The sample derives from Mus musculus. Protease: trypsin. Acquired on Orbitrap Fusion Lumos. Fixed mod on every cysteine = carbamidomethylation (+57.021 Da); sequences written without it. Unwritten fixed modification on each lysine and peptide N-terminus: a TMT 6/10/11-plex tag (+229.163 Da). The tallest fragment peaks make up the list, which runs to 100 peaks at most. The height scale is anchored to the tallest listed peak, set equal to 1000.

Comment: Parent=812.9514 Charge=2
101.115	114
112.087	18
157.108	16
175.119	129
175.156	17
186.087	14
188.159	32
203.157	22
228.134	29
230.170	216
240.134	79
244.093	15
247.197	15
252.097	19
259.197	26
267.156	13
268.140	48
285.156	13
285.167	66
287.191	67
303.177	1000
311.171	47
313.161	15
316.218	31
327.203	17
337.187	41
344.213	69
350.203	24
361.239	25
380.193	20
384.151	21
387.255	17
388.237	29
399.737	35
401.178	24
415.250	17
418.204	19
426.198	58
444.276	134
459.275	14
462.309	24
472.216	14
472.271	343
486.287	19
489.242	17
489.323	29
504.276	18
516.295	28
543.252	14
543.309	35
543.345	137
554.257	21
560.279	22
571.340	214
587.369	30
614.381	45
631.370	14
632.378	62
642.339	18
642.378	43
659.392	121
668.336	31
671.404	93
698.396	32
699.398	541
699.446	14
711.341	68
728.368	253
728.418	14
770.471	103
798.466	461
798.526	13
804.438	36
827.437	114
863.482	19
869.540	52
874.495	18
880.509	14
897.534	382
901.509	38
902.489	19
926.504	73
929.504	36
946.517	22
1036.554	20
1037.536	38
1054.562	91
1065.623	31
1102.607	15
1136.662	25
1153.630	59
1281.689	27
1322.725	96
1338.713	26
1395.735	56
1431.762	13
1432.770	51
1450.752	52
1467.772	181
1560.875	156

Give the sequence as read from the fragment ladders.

The precursor's neutral mass is 1623.888 Da, given m/z 812.9514 and charge 2+.

Series: y; read from: C-terminus; start: water plus a proton (19.018):
y1 175.119: +156.101 = R
y2 303.177: +128.058 = Q
y3 418.204: +115.027 = D
y4 489.242: +71.038 = A
y5 560.279: +71.037 = A
y7 728.368: +168.089 = a gap, perhaps A + P
y8 827.437: +99.069 = V
y9 926.504: +99.067 = V
y10 1054.562: +128.058 = Q
y11 1153.630: +99.068 = V
y12 1281.689: +128.059 = Q
y13 1338.713: +57.024 = G
Subtracting the last y ion from MH+: 286.18 = G with the terminal +229.16

Series: b; read from: N-terminus; start: a proton (1.007):
b1 287.191: +286.184 = G with the terminal +229.16
b2 344.213: +57.022 = G
b3 472.271: +128.058 = Q
b4 571.340: +99.069 = V
b5 699.398: +128.058 = Q
b6 798.466: +99.068 = V
b7 897.534: +99.068 = V
b9 1065.623: +168.089 = a gap, perhaps A + P
b10 1136.662: +71.039 = A
b 1322.725: +186.063 = a gap, perhaps W, or A + D, or E + G
From the last b ion to the whole peptide (MH+ - H2O): 284.16 = a gap, perhaps Q + R

Result: GGQVQVV[168.089]AADQR, incomplete where a mass is shown.

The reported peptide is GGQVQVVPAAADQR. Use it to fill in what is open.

The gap of 168.089 is PA, calculated 168.090.
The whole peptide comes to 1623.890 Da, against 1623.888 measured.

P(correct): 99%
Peak assignments: {"imm(R-17)": 112.087, "y1-18": 157.108, "y1": 175.119, "internal-GQ": 186.087, "internal-QV": 228.134, "tag ion": 230.170, "internal-PAA": 240.134, "internal-DQ": 244.093, "a1": 259.197, "internal-GQV": 285.156, "y2-18": 285.167, "b1": 287.191, "y2": 303.177, "internal-PAAA": 311.171, "a2": 316.218, "internal-VQV": 327.203, "b2": 344.213, "y3-17": 401.178, "y3": 418.204, "internal-PAAAD": 426.198, "a3": 444.276, "y4-17": 472.216, "b3": 472.271, "y4": 489.242, "y5-17": 543.252, "a4": 543.345, "internal-PAAADQ": 554.257, "y5": 560.279, "b4": 571.340, "a5": 671.404, "b5": 699.398, "y7-17": 711.341, "y7": 728.368, "a6": 770.471, "b6": 798.466, "prec-17^2": 804.438, "y8": 827.437, "a7": 869.540, "b7-17": 880.509, "b7": 897.534, "y9": 926.504, "y10-18": 1036.554, "y10-17": 1037.536, "y10": 1054.562, "b9": 1065.623, "b10": 1136.662, "y11": 1153.630, "y12": 1281.689, "b12": 1322.725, "y13": 1338.713, "b13-18": 1432.770}